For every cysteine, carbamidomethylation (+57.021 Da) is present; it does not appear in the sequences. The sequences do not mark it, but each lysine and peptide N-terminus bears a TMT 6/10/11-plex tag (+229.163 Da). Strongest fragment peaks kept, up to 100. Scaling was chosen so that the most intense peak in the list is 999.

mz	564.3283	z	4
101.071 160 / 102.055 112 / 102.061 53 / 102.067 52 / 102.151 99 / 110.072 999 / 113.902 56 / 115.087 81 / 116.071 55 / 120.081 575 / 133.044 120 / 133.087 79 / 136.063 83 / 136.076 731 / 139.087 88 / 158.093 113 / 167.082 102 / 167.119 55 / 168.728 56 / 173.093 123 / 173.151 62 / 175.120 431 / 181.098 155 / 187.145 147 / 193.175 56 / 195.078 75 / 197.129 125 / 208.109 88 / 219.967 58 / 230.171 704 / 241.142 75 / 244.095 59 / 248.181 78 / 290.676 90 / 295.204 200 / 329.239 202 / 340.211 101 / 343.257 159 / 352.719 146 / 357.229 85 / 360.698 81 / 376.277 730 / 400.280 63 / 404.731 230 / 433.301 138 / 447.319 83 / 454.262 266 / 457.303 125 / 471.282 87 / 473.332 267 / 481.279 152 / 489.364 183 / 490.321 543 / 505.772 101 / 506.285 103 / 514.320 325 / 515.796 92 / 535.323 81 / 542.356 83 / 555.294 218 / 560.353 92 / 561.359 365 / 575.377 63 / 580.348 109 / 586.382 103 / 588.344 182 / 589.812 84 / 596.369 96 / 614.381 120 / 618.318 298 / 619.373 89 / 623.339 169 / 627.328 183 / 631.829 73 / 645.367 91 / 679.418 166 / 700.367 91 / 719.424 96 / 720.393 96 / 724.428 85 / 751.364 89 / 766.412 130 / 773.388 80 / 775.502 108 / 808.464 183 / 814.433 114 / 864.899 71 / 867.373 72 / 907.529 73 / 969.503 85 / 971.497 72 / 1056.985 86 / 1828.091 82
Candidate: NHVVEVSDSGLITIAGGK, very high
PTMs: only the fixed ones
Elemental formula: C93[13C]8H170N24[15N]2O31
Share of listed intensity explained: 40%
Protein: Glycerol-3-phosphate dehydrogenase, mitochondrial (Gpd2, P35571)
Protein's organism: Rattus norvegicus
Observed mass: 2253.284 Da
Order not shown by the fragments: N1-H2, S7-D8, S9-G10, T13-I14
Peak assignments:
* 102.055 = imm E
* 110.072 = imm H
* 230.171 = tag ion
* 241.142 = b2^2
* 290.676 = b3^2
* 340.211 = b4^2
* 376.277 = y1
* 404.731 = b5^2
* 433.301 = y2
* 454.262 = b6^2
* 481.279 = b2
* 490.321 = y3
* 555.294 = b8^2
* 561.359 = y4
* 580.348 = b3
* 589.812 = b9-H2O^2
* 618.318 = b10-H2O^2
* 627.328 = b10^2
* 679.418 = b4
* 775.502 = y6
* 808.464 = b5
* 907.529 = b6

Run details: Source species: Rattus norvegicus. Sample conditions: strain: INS-1E; material: cell lysate; medium: Krebs-Ringer bicarbonate HEPES buffer; extract: TiO2 phosphopeptide-enriched; multiplexed conditions: high glucose 16.7 mM and low glucose 2.5 mM at 5, 30 and 60 min. The digesting enzyme was trypsin. Run on LTQ Orbitrap Elite.